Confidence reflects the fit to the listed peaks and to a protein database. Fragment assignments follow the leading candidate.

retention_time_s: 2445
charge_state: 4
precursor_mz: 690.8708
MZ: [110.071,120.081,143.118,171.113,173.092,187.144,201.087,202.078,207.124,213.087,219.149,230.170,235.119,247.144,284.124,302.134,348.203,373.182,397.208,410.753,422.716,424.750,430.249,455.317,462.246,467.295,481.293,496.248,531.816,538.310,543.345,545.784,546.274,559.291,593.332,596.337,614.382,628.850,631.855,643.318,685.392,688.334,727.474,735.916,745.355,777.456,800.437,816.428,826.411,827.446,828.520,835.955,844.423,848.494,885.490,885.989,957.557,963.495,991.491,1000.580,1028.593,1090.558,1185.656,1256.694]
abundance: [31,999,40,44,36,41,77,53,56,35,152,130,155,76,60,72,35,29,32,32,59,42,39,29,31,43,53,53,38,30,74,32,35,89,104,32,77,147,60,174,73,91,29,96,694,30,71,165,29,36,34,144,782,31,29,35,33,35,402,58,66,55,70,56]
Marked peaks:
- y5, 643.318
- y6, 1000.580
- y8, 1185.656
- y8²⁺, 593.332
- y9, 1256.694
- y9²⁺, 628.850
- y10²⁺, 685.392
- y11²⁺, 735.916
- y12²⁺, 800.437
- y13²⁺, 835.955
- y14²⁺, 885.490
- b2, 430.249
- b3, 559.291
- b4, 688.334
- b5, 745.355
- b6, 844.423
- b7, 991.491
- b8, 1090.558
- y13-NH3²⁺, 827.446
- b6-H2O, 826.411
- a6, 816.428
- a7, 963.495
- int. VA-CO, 143.118
- int. VA, 171.113
- int. AE-CO, 173.092
- int. AE, 201.087
- int. PH-CO, 207.124
- int. VF-CO, 219.149
- int. PH, 235.119
- int. VF, 247.144
- int. AET-H2O, 284.124
- int. AET, 302.134
- int. PHI, 348.203
- int. K(tmt)P, 455.317
- int. PHIN, 462.246
- int. GQK(tmt), 543.345
- int. AGQK(tmt), 614.382
- H immonium, 110.071
- F immonium, 120.081
- tag ion, 230.170
- y14²⁺ M+1, 885.989
Proposed peptide: (tmt)-AEEEGVFVAETLAGQK(tmt)PHINY
Certainty: very strong, 99%
Mods: a TMT 6/10/11-plex tag on the N-terminus and a TMT 6/10/11-plex tag on K16
Molecular formula: C119[13C]8H196N28[15N]2O38
Monoisotopic mass: 2759.4536 Da
Precursor neutral mass: 2759.454 Da
Specificity: one end was not made by the enzyme
Order taken from the database: A1-E2, G14-Q15, P17-Y21

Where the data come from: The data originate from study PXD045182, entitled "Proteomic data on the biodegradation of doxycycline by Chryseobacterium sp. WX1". Sample from Chryseobacterium sp. P567. Conditions of this sample: strain: WX1; material: cells; time: 24 h; medium: doxycycline degradation medium. The protein sample was treated with trypsin for digestion. Acquired on Orbitrap Exploris 480 with HCD.